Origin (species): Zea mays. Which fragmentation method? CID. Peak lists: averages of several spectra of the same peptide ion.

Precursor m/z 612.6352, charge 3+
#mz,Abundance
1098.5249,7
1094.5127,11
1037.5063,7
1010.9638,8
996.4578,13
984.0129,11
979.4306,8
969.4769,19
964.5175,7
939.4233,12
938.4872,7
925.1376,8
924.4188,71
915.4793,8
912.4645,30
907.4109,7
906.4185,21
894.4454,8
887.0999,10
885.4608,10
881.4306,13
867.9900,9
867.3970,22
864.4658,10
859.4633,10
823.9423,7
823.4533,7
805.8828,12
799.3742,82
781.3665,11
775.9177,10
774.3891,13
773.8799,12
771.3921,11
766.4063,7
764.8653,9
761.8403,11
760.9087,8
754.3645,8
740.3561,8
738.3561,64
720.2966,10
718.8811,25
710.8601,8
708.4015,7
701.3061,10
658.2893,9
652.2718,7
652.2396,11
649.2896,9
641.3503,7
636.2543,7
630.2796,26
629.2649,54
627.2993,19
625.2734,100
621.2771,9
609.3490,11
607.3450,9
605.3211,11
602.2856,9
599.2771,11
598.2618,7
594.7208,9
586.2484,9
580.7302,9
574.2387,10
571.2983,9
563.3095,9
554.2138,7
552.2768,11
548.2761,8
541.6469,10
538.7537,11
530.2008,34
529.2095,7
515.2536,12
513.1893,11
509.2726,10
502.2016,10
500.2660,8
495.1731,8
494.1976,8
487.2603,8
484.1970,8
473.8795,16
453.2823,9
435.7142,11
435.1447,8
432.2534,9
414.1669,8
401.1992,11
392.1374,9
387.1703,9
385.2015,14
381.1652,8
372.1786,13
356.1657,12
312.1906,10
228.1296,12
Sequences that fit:
  N[Deamidated]GVEEVLGLGELSDFEK - 0.99
Modifications: deamidation on N1; Molecular formula: C80H126N18O31; Calculated mass: 1834.8836 Da; Intensity explained: 44%; Cleavages seen: 8 of 16; Order taken from the database: N1-E5, S13-K17
Fragment annotation:
y(5)	625.2734
y(6)	738.3561
y(7)	867.3970
y(8)	924.4188
y(9)	1037.5063
y(10)	1094.5127
b(5)	530.2008
b(6)	629.2649
b(8)	799.3742
b(9)	912.4645
b(10)	969.4769
b(11)	1098.5249
y(8)-H2O	906.4185
y(10)-H2O^2	538.7537
y(14)-H2O^2	773.8799
b(8)-H2O	781.3665
b(9)-H2O	894.4454
a(5)	502.2016
internal GLG	228.1296
internal DFE	392.1374
y(14)-H2O^2 M+1	774.3891
y(8)-H2O M+1	907.4109